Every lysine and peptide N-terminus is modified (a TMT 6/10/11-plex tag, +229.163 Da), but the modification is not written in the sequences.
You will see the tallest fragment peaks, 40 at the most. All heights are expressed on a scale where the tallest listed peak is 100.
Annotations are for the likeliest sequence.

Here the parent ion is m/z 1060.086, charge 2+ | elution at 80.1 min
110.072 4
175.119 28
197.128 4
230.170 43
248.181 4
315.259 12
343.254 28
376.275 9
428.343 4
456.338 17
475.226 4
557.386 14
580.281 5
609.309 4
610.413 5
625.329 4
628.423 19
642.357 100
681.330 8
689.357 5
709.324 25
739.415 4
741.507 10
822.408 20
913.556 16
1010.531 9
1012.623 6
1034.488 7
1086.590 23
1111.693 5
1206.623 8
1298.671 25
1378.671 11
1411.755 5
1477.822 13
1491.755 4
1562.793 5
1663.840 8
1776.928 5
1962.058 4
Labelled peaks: imm. H (110.072), y1 (175.119), int(PV) (197.128), tag ion (230.170), a1 (315.259), b1 (343.254), a2 (428.343), b2 (456.338), b3 (557.386), b4-H2O (610.413), y6-NH3 (625.329), b4 (628.423), y6 (642.357), y13-NH3²⁺ (681.330), b12²⁺ (739.415), b5 (741.507), b7 (913.556), b8 (1012.623), b9 (1111.693), y11 (1206.623), y13 (1378.671), b12 (1477.822), y14 (1491.755), y15 (1562.793), y16 (1663.840), y17 (1776.928)
Best match: LITAIGDVVNHDPVVGDR
Estimated probability: 0.99
Calculated mass: 2118.1636 Da
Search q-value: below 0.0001
Precursor neutral mass: 2118.157 Da

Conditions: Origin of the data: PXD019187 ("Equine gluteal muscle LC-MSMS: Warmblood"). In terms of species, the sample is from Equus caballus. Snap-frozen gluteal muscle in RIPA buffer; FASP trypsin digest; C18 desalting; TMT10 labelling, pooled; OFFGEL fractionation into 12 fractions; EASY-nLC 1200 C18 nano-LC; Q Exactive HF-X, top 20 HCD. Recorded for this sample: strain: Warmblood; material: gluteus medius muscle; mixed groups: myofibrillar myopathy and control horses in one TMT10 set; extract: RIPA buffer protein extract, tryptic peptides. Cleavage enzyme: trypsin.